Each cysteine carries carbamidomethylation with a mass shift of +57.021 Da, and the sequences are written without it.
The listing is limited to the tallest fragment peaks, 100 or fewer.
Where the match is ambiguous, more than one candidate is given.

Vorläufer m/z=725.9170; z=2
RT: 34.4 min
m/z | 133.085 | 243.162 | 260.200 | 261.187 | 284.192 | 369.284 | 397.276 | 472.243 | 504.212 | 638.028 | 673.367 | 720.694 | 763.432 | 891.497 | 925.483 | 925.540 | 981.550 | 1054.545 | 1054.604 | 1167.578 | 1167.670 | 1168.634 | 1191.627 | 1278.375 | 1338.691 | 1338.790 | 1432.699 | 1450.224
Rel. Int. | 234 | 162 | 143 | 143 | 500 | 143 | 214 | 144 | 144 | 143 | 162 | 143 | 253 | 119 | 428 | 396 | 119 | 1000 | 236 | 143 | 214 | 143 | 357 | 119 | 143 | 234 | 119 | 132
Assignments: 260.20 y2 +IK, 925.54 y7, 1054.55 y8 +E, 1167.67 y9 +I, 284.19 b3 +IGL, 397.28 b4 +I, 1191.63 b10, 243.16 y2-NH3, 369.28 a4
Candidate: IGLIEYNFQIIK (fairly confident, 90%)
Mods: none; Elemental formula: C70H111N15O18; Error: -2.6 ppm; Intensity explained: 49%; Backbone bonds with an ion: 4 of 11; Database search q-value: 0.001; Protein match: Gtr1/RagA G protein region (X801_07255, A0A1S8WR24); Species: Opisthorchis viverrini

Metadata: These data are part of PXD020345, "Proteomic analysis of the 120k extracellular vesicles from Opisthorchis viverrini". Sample origin: Opisthorchis viverrini. The protease used was trypsin. Recorded on TripleTOF 6600.